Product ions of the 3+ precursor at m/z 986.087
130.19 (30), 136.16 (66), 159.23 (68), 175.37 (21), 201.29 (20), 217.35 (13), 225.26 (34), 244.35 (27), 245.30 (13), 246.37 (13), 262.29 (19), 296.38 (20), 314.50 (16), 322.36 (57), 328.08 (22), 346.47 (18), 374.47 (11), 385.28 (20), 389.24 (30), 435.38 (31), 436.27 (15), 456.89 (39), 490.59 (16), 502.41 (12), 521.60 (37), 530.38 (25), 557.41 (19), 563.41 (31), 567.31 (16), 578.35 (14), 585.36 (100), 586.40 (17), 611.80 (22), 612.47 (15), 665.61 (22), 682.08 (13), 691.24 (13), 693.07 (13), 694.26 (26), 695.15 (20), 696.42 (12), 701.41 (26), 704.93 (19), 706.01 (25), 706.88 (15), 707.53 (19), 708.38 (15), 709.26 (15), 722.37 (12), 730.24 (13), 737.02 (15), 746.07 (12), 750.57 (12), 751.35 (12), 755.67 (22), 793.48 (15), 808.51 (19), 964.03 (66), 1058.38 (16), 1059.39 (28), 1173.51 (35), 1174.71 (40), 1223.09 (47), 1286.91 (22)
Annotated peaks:
- y1, 175.37
- y2, 322.36
- y3, 435.38
- y4, 563.41
- y5, 694.26
- y6, 808.51
- y8, 1058.38
- y9, 1173.51
- b2, 225.26
- b3, 385.28
- b5, 585.36
- b9, 1059.39
- b10^2, 611.80
- b11^2, 704.93
- b12^2, 755.67
- b5-H2O, 567.31
- Y immonium, 136.16
- W immonium, 159.23
- b5 isotope, 586.40
Proposed peptide: SHC(+57.02)AEPFTEYWTC(+57.02)LDYSNMQLFR picked at isotope +1 - 80%

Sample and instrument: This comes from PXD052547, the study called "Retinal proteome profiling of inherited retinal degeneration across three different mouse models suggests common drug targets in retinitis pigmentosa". Sample origin: Mus musculus. Sample details: material: retina; genotype: RhoP23H/WT heterozygous; health: retinitis pigmentosa model (autosomal dominant). Proteolysis: trypsin. The instrument in this experiment was Orbitrap Fusion Lumos; ions were fragmented by HCD. Low-resolution MS/MS; allow 0.5 m/z on fragment masses.